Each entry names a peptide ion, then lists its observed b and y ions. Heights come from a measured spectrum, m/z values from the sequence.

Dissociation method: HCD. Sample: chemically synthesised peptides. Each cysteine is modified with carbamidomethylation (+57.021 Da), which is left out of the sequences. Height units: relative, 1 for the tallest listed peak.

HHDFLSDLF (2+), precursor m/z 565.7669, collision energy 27
166.086	0.61 [y1+]
275.125	0.10 [b2+]
279.170	0.21 [y2+]
325.656	0.05 [b5++]
426.685	0.55 [b7++]
483.227	0.06 [b8++]
537.220	0.12 [b4+]
650.305	0.15 [b5+]
852.363	1.00 [b7+]
965.448	0.32 [b8+]

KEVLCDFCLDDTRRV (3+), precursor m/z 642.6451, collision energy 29
118.086	0.01 [y1+]
258.145	0.07 [b2+]
266.172	0.18 [y4++]
274.187	0.02 [y2+]
323.685	0.14 [y5++]
357.213	0.10 [b3+]
373.181	0.01 [b6++]
437.741	0.01 [y7++]
446.715	0.01 [b7++]
470.297	0.05 [b4+]
517.756	0.02 [y8++]
526.731	0.01 [b8++]
531.336	0.09 [y4+]
591.290	0.41 [y9++]
630.328	0.02 [b5+]
646.363	0.07 [y5+]
648.804	0.12 [y10++]
728.819	0.44 [y11++]
745.355	0.07 [b6+]
785.361	0.75 [y12++]
826.874	0.02 [b13++]
834.895	1.00 [y13++]
892.423	0.02 [b7+]
899.417	0.80 [y14++]
904.925	0.05 [b14++]
1280.565	0.02 [b10+]
1395.592	0.01 [b11+]

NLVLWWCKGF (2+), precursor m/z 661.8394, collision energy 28
166.086	0.06 [y1+]
223.108	0.06 [y2+]
228.134	0.80 [b2+]
327.203	1.00 [b3+]
351.203	0.29 [y3+]
440.287	0.15 [b4+]
442.200	0.05 [y6++]
511.233	0.37 [y4+]
626.366	0.06 [b5+]
697.313	0.45 [y5+]
883.392	0.50 [y6+]
972.476	0.02 [b7+]
996.476	0.59 [y7+]
1095.544	0.33 [y8+]
1157.592	0.02 [b9+]

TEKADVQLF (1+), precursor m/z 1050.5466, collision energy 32
166.086	0.11 [y1+]
231.098	0.17 [b2+]
359.193	0.16 [b3+]
430.230	0.55 [b4+]
545.257	1.00 [b5+]
644.325	0.89 [b6+]
772.384	0.61 [b7+]
820.456	0.16 [y7+]
885.468	0.60 [b8+]

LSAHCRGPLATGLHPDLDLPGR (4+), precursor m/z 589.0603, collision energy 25
175.119	0.04 [y1+]
201.123	0.14 [b2+]
329.193	0.08 [y3+]
363.179	0.02 [b6++]
391.690	0.02 [b7++]
409.219	0.06 [b4+]
440.216	0.02 [b8++]
441.738	1.00 [y8++]
491.258	0.22 [b14+++]
496.758	0.06 [b9++]
510.267	0.04 [y9++]
532.277	0.12 [b10++]
557.304	0.15 [y5+]
561.951	0.16 [b16+++]
566.809	0.05 [y10++]
595.320	0.04 [y11++]
595.664	0.05 [y17+++]
599.646	0.08 [b17+++]
611.311	0.10 [b12++]
637.988	0.15 [b18+++]
645.844	0.04 [y12++]
649.007	0.21 [y18+++]
667.854	0.18 [b13++]
670.388	0.09 [y6+]
675.683	0.04 [b19+++]
681.362	0.09 [y13++]
694.694	0.23 [y19+++]
718.373	0.32 [y20+++]
727.041	0.03 [b21+++]
736.383	0.37 [b14++]
747.383	0.26 [y21+++]
785.415	0.06 [y7+]
882.468	0.13 [y8+]
1334.700	0.03 [b13+]

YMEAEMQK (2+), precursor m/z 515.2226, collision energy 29
147.113	0.06 [y1+]
275.171	0.10 [y2+]
295.111	0.18 [b2+]
406.212	0.15 [y3+]
424.154	0.05 [b3+]
433.691	0.03 [y7++]
495.191	0.01 [b4+]
535.254	0.14 [y4+]
606.292	0.30 [y5+]
624.233	0.01 [b5+]
735.334	1.00 [y6+]
866.375	0.39 [y7+]

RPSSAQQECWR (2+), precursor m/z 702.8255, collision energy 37
175.119	1.00 [y1+]
254.161	0.08 [b2+]
361.198	0.26 [y2+]
499.262	0.10 [b5+]
521.229	0.29 [y3+]
624.775	0.19 [y10++]
627.321	0.37 [b6+]
755.379	0.20 [b7+]
778.330	0.16 [y5+]
884.422	0.48 [b8+]
906.389	0.13 [y6+]
977.426	0.14 [y7+]
1044.453	0.27 [b9+]
1064.458	0.24 [y8+]
1151.490	0.28 [y9+]
1230.532	0.11 [b10+]
1248.543	0.91 [y10+]

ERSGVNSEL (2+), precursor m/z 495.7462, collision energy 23
132.102	0.58 [y1+]
261.145	0.09 [y2+]
286.151	0.06 [b2+]
322.162	0.05 [b6++]
348.177	0.11 [y3+]
365.678	0.22 [b7++]
373.183	0.01 [b3+]
430.199	0.38 [b8++]
430.204	0.38 [b4+]
462.219	0.05 [y4+]
529.273	0.27 [b5+]
561.288	0.01 [y5+]
643.316	0.50 [b6+]
705.341	0.02 [y7+]
730.348	0.54 [b7+]
859.390	1.00 [b8+]

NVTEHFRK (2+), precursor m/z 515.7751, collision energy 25
147.113	0.06 [y1+]
214.119	0.46 [b2+]
294.174	0.03 [y4++]
303.214	0.06 [y2+]
315.166	0.07 [b3+]
409.219	0.69 [y6++]
442.722	0.11 [b7++]
444.209	0.01 [b4+]
450.282	0.14 [y3+]
458.754	0.17 [y7++]
581.268	0.06 [b5+]
587.341	0.29 [y4+]
716.384	0.21 [y5+]
728.336	0.03 [b6+]
817.432	1.00 [y6+]
884.437	0.04 [b7+]

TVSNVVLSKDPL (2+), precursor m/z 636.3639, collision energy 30
132.102	0.03 [y1+]
201.123	0.60 [b2+]
229.155	1.00 [y2+]
288.155	0.12 [b3+]
344.182	0.21 [y3+]
402.198	0.18 [b4+]
472.277	0.21 [y4+]
501.267	0.36 [b5+]
522.290	0.02 [b10++]
536.306	0.01 [y10++]
559.309	0.41 [y5+]
570.817	0.01 [b11++]
600.335	0.12 [b6+]
672.393	0.48 [y6+]
713.419	0.03 [b7+]
771.461	0.59 [y7+]
800.451	0.01 [b8+]
870.529	0.09 [y8+]
984.572	0.07 [y9+]
1043.573	0.36 [b10+]
1071.604	0.33 [y10+]

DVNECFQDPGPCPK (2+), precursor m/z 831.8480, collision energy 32
147.113	0.02 [y1+]
215.103	0.12 [b2+]
244.166	0.12 [y2+]
329.146	0.10 [b3+]
404.196	0.02 [y3+]
458.188	0.09 [b4+]
501.249	0.09 [y4+]
558.270	0.07 [y5+]
603.258	0.01 [y10++]
618.219	0.02 [b5+]
655.323	1.00 [y6+]
765.287	0.01 [b6+]
770.350	0.12 [y7+]
893.346	0.01 [b7+]
898.409	0.07 [y8+]
1008.373	0.01 [b8+]
1045.477	0.12 [y9+]
1205.508	0.10 [y10+]
1334.550	0.03 [y11+]
1448.593	0.02 [y12+]

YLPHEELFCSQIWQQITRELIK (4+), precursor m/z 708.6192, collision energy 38
147.113	0.72 [y1+]
260.197	0.52 [y2+]
277.155	0.32 [b2+]
373.281	0.16 [y3+]
500.811	0.07 [y8++]
511.266	0.15 [b4+]
515.256	0.11 [b8++]
564.840	0.28 [y9++]
595.271	0.06 [b9++]
640.309	0.22 [b5+]
657.880	1.00 [y10++]
714.422	0.46 [y11++]
759.472	0.46 [y6+]
769.352	0.76 [b6+]
778.451	0.24 [y12++]
820.090	0.13 [y19+++]
821.967	0.68 [y13++]
852.441	0.15 [y20+++]
872.556	0.44 [y7+]
882.436	0.99 [b7+]
901.983	0.39 [y14++]
916.427	0.16 [b14++]
975.517	0.09 [y15++]
1000.615	0.76 [y8+]
1029.504	0.37 [b8+]
1128.674	0.51 [y9+]
1314.753	0.60 [y10+]
1427.837	0.14 [y11+]

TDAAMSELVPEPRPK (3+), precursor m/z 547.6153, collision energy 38
147.113	0.04 [y1+]
217.082	0.33 [b2+]
244.166	0.05 [y2+]
249.163	0.02 [y4++]
288.119	0.14 [b3+]
359.156	0.10 [b4+]
362.211	0.12 [y6++]
400.267	0.01 [y3+]
490.197	0.06 [b5+]
497.319	0.90 [y4+]
577.229	0.01 [b6+]
626.362	0.06 [y5+]
699.340	0.02 [b13++]
706.271	0.05 [b7+]
723.415	1.00 [y6+]
819.355	0.01 [b8+]
822.483	0.10 [y7+]
935.567	0.04 [y8+]
1064.610	0.02 [y9+]
1151.642	0.04 [y10+]
1282.682	0.01 [y11+]